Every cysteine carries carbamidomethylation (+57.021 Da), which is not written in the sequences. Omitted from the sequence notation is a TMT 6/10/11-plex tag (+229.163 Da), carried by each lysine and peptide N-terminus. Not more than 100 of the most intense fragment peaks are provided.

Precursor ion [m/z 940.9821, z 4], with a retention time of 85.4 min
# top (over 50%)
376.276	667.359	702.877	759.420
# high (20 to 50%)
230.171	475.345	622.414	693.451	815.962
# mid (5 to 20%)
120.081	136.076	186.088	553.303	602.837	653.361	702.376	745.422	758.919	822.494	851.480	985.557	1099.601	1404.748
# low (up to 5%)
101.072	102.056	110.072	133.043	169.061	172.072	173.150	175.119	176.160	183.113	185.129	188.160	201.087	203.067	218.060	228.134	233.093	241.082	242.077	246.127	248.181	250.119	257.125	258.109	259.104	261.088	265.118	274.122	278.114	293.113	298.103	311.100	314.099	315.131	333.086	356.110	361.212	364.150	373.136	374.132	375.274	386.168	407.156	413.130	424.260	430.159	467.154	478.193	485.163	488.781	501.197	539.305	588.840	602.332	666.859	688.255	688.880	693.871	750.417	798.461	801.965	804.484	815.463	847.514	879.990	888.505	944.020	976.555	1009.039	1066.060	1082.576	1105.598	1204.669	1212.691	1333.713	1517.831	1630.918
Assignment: MKEEEVEALLAGQEDSNGCINYEAFVK (confidence 0.99)
Mods: only the fixed ones
Precursor mass error: +1.3 ppm
Matched intensity: 88%
Source protein: Myosin light chain 1/3, skeletal muscle isoform (Myl1, P05977)
Residues: 157-183
Taxon: Mus musculus
Order taken from the database: K2-E3, E14-D15, S16-C19
Fragment assignments: 101.072 imm Q; 102.056 imm E; 120.081 imm F; 133.043 imm C(cam); 136.076 imm Y; 172.072 int NG; 185.129 int AL; 186.088 int GQ; 201.087 int EA; 203.067 int DS; 218.060 int GC; 228.134 int IN; 230.171 tag ion; 246.127 int CI-CO; 250.119 int NY-CO; 257.125 int AGQ; 258.109 int QE; 259.104 int SNG; 265.118 int YE-CO; 274.122 int CI; 278.114 int NY; 293.113 int YE; 315.131 int GQE; 361.212 b1; 364.150 int YEA; 373.136 int QED; 374.132 int DSNG; 376.276 y1; 386.168 int AGQE; 407.156 int NYE; 424.260 b3++; 430.159 int GQED; 475.345 y2; 478.193 int NYEA; 488.781 b4++; 553.303 b5++; 602.837 b6++; 622.414 y3; 667.359 b7++; 693.451 y4; 693.871 b8-H2O++; 702.877 b8++; 750.417 b9-H2O++; 759.420 b9++; 804.484 y5-H2O; 815.962 b10++; 822.494 y5; 847.514 b3; 851.480 b11++; 879.990 b12++; 944.020 b13++; 976.555 b4; 985.557 y6; 1066.060 b15++; 1082.576 y7-NH3; 1099.601 y7; 1105.598 b5; 1204.669 b6; 1212.691 y8; 1333.713 b7; 1404.748 b8; 1517.831 b9; 1630.918 b10

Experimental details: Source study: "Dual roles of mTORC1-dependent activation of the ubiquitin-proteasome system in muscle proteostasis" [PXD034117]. Source species: Mus musculus. Gastrocnemius or tibialis anterior lysed in SDC, trypsin digested, TMT 10-plex labeled, high-pH fractionated into 12 fractions; nanoLC (EASY-nLC 1000, C18, 90 min gradient) on Q Exactive HF, HCD. Sample details: material: skeletal muscle. Protein cleavage by trypsin. The data come from Q Exactive HF.